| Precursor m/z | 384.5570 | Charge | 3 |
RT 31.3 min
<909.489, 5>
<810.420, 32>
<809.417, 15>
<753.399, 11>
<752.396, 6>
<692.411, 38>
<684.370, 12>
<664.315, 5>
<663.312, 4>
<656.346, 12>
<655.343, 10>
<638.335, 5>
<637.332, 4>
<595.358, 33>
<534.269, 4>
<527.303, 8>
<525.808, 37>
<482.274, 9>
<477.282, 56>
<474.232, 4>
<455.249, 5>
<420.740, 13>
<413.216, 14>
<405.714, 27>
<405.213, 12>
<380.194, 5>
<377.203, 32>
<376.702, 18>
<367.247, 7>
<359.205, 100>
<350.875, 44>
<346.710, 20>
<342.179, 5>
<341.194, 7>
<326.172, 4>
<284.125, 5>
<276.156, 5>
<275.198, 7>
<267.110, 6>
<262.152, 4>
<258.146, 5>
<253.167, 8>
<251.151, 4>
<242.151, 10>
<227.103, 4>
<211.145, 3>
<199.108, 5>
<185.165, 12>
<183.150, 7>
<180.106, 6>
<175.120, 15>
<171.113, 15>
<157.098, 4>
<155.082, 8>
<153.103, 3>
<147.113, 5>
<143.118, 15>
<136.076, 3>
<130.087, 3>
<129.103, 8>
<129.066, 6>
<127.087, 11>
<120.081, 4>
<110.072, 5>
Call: TPLRPLDPSR (99%)
Formula: C50H86N16O15; Monoisotopic mass: 1150.6459 Da; Mass error: +2.9 ppm; Backbone bonds with an ion: 8 of 9; Order not fixed by the main ion series: P5-L6
Annotation: y3 359.205, y8^2 477.282, y9^3 350.875, int. PLRPLD 692.411, y9^2 525.808, y1 175.120, a2 171.113, y7^2 420.740, y6 684.370, int. RPLD 482.274, int. PLR 367.247, y3-H2O 341.194, y3^2 180.106, b2 199.108, y3-NH3 342.179, y2 262.152, y4 474.232, int. PLD 326.172
Likely co-fragmented peptide: AGLVGPELHEK, 3+, precursor 383.88. Ions: b2 129.066, y1 147.113, b3 242.151, y2 276.156, y3 413.216, y5 655.343, y6 752.396, y7 809.417

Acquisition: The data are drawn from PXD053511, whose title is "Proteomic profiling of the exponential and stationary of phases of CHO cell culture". Sample origin: Cricetulus griseus. Sample details: strain: CHO-K1GS (non-antibody producing); material: cell pellet; medium: CD FortiCHO with 4 mM L-glutamine; treatment: cycloheximide before harvest; dose: 100 µg/ml for 5 min; time: 96 h (exponential phase). Digested with trypsin. Acquisition: HCD on Orbitrap Eclipse.